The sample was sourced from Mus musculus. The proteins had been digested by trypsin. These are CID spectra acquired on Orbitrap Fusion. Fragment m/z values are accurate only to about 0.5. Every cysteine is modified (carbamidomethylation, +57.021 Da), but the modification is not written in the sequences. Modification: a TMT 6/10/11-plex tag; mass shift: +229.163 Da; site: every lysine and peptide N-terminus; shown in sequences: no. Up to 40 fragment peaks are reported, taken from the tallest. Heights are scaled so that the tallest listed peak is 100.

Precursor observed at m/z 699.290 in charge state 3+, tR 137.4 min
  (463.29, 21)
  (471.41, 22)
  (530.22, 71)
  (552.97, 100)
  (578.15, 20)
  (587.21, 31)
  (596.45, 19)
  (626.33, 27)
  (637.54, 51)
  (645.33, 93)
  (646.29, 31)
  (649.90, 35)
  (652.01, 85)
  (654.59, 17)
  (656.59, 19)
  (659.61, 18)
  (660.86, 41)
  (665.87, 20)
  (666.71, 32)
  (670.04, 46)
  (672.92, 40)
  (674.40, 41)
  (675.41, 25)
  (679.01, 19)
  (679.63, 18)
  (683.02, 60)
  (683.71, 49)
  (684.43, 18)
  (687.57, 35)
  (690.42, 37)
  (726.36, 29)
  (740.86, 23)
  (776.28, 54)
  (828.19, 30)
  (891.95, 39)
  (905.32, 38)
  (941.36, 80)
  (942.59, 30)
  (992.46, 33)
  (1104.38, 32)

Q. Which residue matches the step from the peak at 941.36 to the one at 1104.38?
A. Difference 163.02, in line with tyrosine (Y) (residue mass 163.06).

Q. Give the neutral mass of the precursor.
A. The calculation (m/z − 1.00728) × 3 returns 2094.848 Da.

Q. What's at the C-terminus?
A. Arginine, R.

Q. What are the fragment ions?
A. y4 (530.22), y5 (645.33), y6 (776.28), y7 (905.32), y8 (992.46), y9²⁺ (578.15), b5 (828.19), b6 (941.36), b6²⁺ (471.41), b7 (1104.38), b7²⁺ (552.97), b8²⁺ (596.45), b9²⁺ (660.86), b10²⁺ (726.36), b8-H2O²⁺ (587.21), precursor-H3PO4³⁺ (666.71), y5 13C (646.29)

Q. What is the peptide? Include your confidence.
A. AS[Phospho]CEALYSEMDPEER [secure]

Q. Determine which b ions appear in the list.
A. b5, b6, b7, b8, b9 and b10.

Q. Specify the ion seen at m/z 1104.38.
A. m/z 1104.38 is due to b7, that is, the first 7 residues (ASCEALY), charge 1+.

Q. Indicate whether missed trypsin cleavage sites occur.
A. The peptide contains none.

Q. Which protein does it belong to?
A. Voltage-dependent N-type calcium channel subunit alpha-1B (Cacna1b, O55017), residues 782 to 796.